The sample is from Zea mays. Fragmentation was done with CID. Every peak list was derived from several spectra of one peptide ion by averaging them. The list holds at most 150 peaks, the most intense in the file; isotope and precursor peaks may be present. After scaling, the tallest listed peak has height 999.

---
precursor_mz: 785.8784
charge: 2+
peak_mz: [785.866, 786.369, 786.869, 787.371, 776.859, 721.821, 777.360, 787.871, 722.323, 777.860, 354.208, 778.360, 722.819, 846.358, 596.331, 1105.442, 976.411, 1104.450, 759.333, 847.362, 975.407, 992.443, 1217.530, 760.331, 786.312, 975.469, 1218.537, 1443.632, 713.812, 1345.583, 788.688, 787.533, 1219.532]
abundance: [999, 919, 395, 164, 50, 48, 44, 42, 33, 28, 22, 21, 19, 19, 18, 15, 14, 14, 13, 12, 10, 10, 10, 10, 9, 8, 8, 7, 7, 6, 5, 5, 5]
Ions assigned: b3+ (354.208); b5+ (596.331); y13++ (721.821); y13++ 13C (722.323); y13++ 13C2 (722.819); y7+ (759.333); y7+ 13C (760.331); precursor-H2O++ (776.859); precursor-H2O++ 13C (777.360); precursor-H2O++ 13C2 (777.860); precursor-H2O++ 13C3 (778.360); precursor++ (785.866); precursor++ 13C (786.369); precursor++ 13C2 (786.869); precursor++ 13C3 (787.371); y8+ (846.358); y8+ 13C (847.362); y9+ (975.407); b8+ (975.469); y10+ (1104.450); y10+ 13C (1105.442); y11+ (1217.530); y11+ 13C (1218.537); y11+ 13C2 (1219.532); y12+ (1345.583)
Suggested sequence: KPQIEESYGSGYGR [99%]
Share of listed intensity explained: 97%
Bonds covered: 8 of 13
Order not shown by the fragments: G9-R14